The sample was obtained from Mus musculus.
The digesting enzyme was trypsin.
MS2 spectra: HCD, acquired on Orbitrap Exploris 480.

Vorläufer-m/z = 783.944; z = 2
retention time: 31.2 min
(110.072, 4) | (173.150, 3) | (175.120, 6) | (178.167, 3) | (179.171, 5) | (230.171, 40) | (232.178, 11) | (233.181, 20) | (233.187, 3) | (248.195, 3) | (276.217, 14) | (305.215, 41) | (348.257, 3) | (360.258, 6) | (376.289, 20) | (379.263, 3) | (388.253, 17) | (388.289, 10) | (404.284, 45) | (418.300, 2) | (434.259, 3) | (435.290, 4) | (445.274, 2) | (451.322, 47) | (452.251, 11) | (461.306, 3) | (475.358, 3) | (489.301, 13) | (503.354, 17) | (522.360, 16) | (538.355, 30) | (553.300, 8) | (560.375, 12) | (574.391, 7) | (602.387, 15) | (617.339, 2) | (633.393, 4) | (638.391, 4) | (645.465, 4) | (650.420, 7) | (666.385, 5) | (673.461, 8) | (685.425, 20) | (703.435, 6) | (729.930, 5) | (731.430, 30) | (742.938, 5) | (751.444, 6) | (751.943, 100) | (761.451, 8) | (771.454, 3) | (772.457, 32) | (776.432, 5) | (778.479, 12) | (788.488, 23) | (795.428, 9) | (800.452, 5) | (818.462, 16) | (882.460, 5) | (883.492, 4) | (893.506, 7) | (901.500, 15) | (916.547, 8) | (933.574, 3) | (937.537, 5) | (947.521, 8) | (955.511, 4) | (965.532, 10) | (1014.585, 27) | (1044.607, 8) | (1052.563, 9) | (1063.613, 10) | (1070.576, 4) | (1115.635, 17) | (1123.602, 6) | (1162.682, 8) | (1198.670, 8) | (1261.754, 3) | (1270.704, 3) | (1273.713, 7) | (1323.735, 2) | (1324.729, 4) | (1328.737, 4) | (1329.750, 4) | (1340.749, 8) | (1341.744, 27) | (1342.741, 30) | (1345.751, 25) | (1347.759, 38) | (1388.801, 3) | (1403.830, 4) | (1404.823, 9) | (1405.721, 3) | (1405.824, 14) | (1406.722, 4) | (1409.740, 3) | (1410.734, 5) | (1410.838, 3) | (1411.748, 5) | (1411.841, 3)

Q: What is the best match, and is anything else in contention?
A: (+304.21)-M(+15.99)TLESFSK(+304.21)
Posterior probability: 0.99

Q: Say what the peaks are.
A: {"precursor-CH4SO²⁺": 751.94, "y1": 451.32, "whole tag": 305.22, "y4": 772.46, "b4-CH4SO": 731.43, "y2": 538.36, "y6": 1014.59, "y3": 685.43, "y7": 1115.64, "b5-CH4SO": 818.46, "y5": 901.50, "b3-CH4SO": 602.39, "b2-CH4SO": 489.30, "b1": 452.25, "b6-CH4SO": 965.53, "b7-CH4SO": 1052.56, "b4": 795.43, "b2": 553.30, "b3": 666.39, "b5": 882.46, "y5-H2O": 883.49, "a3": 638.39}

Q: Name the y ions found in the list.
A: y1, y2, y3, y4, y5, y6 and y7.

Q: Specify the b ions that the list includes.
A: b1, b2, b3, b4 and b5.

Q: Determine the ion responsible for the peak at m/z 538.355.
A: mz=538.355; ion=y2; description=the last 2 residues (SK), charge 1+

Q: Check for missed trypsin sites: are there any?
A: Count: 0.